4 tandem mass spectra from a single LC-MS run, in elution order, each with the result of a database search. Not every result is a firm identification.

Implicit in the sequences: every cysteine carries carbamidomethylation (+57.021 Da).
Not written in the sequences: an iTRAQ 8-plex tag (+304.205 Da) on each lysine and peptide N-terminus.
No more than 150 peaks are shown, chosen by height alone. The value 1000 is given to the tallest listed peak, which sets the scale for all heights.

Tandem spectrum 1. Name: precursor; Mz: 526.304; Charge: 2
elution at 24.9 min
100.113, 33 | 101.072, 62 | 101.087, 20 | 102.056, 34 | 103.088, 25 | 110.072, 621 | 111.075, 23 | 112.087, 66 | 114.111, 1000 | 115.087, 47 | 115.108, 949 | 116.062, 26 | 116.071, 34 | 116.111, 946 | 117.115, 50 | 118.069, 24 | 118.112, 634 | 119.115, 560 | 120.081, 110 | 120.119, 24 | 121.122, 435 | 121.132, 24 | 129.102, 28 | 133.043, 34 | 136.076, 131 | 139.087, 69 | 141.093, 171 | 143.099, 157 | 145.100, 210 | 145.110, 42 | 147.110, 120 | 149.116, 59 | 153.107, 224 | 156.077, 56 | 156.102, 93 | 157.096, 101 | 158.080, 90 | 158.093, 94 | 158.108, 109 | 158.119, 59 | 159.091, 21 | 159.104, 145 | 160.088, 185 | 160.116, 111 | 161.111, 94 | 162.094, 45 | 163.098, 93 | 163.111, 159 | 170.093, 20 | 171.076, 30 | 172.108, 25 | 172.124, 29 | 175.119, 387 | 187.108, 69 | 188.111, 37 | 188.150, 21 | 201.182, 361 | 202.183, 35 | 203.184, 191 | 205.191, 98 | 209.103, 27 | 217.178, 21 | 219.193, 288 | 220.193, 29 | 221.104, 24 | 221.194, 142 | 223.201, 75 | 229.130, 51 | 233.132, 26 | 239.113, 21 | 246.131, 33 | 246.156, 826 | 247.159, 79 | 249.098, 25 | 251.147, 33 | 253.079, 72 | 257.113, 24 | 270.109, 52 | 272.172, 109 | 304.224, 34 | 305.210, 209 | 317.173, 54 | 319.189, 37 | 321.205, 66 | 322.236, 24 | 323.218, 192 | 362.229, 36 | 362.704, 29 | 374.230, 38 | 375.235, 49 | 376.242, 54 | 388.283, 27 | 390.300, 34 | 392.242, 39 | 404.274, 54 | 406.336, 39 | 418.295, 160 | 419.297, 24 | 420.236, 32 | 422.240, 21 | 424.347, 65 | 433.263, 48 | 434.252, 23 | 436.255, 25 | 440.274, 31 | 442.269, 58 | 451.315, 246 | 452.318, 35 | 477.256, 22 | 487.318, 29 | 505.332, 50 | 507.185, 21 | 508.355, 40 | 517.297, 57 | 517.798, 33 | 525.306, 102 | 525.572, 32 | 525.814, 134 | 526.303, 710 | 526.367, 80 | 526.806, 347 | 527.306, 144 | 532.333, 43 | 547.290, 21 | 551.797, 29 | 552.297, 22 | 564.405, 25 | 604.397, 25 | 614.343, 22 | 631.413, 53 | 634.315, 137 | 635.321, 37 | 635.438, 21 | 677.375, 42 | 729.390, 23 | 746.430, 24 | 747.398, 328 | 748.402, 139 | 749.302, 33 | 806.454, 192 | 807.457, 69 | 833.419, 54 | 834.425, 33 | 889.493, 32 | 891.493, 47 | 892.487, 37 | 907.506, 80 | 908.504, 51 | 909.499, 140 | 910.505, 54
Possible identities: {"LSVSDAR": "low, 50%", "another sequence or form": "low, 50%"}
Marked peaks:
m/z 175.119: y1
m/z 246.156: y2
m/z 547.290: y5
m/z 634.315: y6
m/z 418.295: b1
m/z 505.332: b2
m/z 604.397: b3
m/z 806.454: b5
m/z 158.093: y1-17
m/z 229.130: y2-17
m/z 487.318: b2-18
m/z 390.300: a1
m/z 517.297: precursor-18^2
m/z 526.303: precursor^2
m/z 112.087: immonium R-17
m/z 305.210: tag ion
m/z 114.111: tag reporter
m/z 115.108: tag reporter
m/z 116.111: tag reporter
m/z 117.115: tag reporter
m/z 118.112: tag reporter
m/z 119.115: tag reporter
m/z 120.119: tag reporter
m/z 121.122: tag reporter
m/z 247.159: y2 isotope
m/z 419.297: b1 isotope
m/z 517.798: precursor-18^2 isotope
m/z 526.806: precursor^2 isotope
m/z 527.306: precursor^2 2nd isotope
m/z 635.321: y6 isotope
m/z 807.457: b5 isotope

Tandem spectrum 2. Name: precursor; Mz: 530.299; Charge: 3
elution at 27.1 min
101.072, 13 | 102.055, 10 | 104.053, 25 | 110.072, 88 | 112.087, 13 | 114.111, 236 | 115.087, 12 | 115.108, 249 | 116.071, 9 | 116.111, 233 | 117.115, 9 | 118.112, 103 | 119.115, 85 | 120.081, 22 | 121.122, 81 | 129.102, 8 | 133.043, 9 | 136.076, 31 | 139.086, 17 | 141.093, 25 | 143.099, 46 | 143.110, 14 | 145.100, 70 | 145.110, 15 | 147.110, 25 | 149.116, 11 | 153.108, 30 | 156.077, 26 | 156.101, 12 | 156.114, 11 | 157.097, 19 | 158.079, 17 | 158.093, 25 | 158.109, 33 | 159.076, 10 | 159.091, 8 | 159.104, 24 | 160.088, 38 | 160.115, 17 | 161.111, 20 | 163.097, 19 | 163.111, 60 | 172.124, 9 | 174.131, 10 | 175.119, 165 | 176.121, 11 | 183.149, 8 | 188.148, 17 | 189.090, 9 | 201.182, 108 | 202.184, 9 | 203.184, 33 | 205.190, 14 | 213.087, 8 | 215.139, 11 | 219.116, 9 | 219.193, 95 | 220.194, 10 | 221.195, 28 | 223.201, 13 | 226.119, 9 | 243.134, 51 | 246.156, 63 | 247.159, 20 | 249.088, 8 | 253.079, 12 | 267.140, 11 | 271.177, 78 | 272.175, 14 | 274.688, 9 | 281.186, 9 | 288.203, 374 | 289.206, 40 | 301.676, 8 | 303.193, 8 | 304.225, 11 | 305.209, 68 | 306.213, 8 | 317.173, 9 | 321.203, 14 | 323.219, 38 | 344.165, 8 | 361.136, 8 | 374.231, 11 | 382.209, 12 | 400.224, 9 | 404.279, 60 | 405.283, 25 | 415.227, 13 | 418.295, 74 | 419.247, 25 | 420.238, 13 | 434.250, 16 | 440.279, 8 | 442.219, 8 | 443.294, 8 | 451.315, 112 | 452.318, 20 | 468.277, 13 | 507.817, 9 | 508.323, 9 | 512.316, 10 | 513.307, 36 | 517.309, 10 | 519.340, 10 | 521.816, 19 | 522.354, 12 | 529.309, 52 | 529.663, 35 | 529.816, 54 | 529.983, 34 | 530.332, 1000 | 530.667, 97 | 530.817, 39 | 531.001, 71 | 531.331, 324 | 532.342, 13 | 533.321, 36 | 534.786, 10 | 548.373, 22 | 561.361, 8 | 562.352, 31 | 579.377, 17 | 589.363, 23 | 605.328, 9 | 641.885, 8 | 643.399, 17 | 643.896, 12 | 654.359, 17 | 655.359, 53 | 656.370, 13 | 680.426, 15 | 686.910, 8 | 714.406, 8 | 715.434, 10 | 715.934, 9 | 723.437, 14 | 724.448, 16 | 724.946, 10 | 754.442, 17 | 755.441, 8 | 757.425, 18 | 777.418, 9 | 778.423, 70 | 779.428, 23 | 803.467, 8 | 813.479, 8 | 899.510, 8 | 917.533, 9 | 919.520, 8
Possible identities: {"ITGSDMTQK": "high, 85%", "another sequence or form": "very low, 15%"}
Marked peaks:
m/z 451.315: y1
m/z 579.377: y2
m/z 680.426: y3
m/z 418.295: b1
m/z 519.340: b2
m/z 778.423: b5
m/z 561.361: y2-18
m/z 562.352: y2-17
m/z 548.373: a3
m/z 101.072: immonium Q
m/z 104.053: immonium M
m/z 305.209: tag ion
m/z 114.111: tag reporter
m/z 115.108: tag reporter
m/z 116.111: tag reporter
m/z 117.115: tag reporter
m/z 118.112: tag reporter
m/z 119.115: tag reporter
m/z 121.122: tag reporter
m/z 306.213: tag ion isotope
m/z 452.318: y1 isotope
m/z 779.428: b5 isotope

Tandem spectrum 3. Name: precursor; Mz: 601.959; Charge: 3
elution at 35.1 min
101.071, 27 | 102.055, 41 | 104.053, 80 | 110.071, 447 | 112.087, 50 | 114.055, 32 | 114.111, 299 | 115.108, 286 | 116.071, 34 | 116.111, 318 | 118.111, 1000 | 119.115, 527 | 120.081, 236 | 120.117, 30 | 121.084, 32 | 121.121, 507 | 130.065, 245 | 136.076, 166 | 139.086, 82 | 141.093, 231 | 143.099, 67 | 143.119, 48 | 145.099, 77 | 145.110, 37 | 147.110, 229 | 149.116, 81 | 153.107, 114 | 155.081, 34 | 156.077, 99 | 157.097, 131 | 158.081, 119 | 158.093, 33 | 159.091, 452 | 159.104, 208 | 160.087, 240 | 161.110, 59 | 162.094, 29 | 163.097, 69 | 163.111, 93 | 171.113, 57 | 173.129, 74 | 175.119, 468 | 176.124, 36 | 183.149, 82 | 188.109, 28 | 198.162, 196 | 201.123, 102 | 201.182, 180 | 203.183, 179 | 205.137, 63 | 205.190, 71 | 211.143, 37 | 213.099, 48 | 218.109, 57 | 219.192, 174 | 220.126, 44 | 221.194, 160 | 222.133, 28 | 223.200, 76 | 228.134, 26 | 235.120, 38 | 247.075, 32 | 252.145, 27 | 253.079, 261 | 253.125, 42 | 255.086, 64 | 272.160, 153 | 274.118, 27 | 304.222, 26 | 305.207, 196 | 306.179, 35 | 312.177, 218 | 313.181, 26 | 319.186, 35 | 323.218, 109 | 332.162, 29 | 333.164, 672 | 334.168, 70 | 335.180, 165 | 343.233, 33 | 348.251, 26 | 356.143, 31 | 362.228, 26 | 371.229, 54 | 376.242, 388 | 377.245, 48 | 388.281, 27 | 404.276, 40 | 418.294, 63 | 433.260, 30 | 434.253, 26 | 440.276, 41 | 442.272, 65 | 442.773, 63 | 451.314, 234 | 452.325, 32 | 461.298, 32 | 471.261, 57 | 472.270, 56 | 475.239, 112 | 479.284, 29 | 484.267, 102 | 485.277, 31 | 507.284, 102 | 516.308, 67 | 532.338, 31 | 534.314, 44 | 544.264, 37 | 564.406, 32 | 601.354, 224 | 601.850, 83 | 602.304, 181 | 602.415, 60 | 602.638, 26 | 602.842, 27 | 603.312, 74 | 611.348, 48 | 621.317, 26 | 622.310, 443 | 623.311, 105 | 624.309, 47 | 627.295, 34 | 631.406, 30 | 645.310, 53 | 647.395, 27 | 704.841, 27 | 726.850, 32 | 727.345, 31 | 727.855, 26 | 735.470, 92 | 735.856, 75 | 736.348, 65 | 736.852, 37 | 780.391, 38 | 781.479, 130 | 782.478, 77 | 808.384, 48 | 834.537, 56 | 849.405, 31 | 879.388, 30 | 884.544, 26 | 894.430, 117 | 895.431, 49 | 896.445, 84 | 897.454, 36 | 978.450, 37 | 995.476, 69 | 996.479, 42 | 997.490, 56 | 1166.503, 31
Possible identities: no confident match

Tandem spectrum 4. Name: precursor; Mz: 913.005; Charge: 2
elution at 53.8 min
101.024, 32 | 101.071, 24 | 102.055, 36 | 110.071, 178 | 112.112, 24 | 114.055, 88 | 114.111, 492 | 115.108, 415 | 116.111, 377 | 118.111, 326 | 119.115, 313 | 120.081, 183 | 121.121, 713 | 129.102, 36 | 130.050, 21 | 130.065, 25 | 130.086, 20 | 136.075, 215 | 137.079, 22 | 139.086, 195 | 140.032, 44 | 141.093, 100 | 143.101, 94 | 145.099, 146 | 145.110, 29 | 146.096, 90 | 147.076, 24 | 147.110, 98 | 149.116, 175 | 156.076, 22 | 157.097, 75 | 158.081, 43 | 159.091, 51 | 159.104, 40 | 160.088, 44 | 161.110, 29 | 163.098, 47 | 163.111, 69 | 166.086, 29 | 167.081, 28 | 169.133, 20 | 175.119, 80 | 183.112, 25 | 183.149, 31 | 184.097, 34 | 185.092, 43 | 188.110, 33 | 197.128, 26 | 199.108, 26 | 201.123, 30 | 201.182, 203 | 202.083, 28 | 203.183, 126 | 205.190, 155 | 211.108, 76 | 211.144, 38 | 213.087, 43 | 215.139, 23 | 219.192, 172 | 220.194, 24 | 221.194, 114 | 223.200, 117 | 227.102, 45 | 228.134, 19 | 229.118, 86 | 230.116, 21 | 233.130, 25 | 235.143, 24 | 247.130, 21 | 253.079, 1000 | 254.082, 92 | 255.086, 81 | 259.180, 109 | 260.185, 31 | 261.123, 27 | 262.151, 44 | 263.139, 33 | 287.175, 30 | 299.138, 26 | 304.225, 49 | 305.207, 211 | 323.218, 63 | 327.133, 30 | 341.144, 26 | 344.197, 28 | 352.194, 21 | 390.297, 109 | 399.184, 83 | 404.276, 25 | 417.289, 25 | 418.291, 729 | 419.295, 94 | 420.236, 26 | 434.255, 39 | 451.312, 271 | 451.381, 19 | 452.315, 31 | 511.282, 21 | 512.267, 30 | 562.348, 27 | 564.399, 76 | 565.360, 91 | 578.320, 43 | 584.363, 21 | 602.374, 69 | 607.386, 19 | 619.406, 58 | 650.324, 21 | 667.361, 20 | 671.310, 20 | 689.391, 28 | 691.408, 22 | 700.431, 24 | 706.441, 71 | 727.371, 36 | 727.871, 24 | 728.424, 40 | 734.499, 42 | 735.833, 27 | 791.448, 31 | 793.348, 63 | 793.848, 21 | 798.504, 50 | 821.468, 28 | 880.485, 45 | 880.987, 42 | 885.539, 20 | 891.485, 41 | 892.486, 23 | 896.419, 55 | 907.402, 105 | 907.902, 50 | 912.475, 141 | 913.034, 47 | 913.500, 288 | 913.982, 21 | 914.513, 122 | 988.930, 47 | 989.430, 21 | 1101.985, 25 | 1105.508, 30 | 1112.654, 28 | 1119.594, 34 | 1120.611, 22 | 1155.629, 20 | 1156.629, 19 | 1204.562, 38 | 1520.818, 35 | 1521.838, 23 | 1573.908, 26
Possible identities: unknown

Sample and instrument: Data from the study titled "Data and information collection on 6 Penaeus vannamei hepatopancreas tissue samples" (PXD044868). Biological source: Penaeus vannamei. Recorded for this sample: material: hepatopancreas; treatment: white spot syndrome virus infection; time: 12 h post infection. Protein cleavage by trypsin. The data come from Q Exactive HF.